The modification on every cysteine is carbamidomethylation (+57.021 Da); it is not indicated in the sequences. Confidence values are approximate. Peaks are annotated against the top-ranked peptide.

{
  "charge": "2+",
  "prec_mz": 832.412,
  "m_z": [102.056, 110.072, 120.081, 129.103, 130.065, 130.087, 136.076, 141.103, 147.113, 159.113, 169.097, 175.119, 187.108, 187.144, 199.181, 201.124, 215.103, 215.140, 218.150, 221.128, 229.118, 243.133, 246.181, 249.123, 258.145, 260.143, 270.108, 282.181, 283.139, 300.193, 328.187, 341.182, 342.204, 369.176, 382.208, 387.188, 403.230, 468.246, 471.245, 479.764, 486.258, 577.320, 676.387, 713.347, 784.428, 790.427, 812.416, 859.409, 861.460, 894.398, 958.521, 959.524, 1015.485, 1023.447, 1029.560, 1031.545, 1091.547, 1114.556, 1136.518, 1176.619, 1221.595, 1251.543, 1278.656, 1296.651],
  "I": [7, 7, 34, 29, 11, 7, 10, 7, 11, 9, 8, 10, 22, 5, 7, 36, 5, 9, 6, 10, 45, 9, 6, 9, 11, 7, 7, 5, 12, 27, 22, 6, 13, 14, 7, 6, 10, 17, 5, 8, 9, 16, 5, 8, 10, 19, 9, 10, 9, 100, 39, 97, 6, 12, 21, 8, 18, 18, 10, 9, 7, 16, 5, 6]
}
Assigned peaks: 175.119 -> y(1) +R, 894.398 -> y(8), 1023.447 -> y(9) +E, 1136.518 -> y(10) +L, 1251.543 -> y(11) +D, 187.108 -> b(2) +SV, 300.193 -> b(3) +L, 169.097 -> b(2)-H2O, 282.181 -> b(3)-H2O, 159.113 -> a(2), 342.204 -> int LID, 471.245 -> int IDLE, 102.056 -> imm(E)
Best match: SVLIDLEPGTM[Dioxidation]DSVR (85%)
Modifications: dioxidation on M11
Theoretical neutral mass: 1662.8135 Da
Explained intensity: 26%
Backbone bonds with an ion: 7 of 14
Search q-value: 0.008
Observed mass: 1662.809 Da
Order taken from the database: S1-V2, P8-V14

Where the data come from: Species: Trypanosoma brucei. Sample details: material: cells; time: bloodstream form. The proteins underwent trypsin digestion. The data come from Q Exactive. Fragment m/z values are singly charged equivalents where a charge could be assigned, and as recorded otherwise.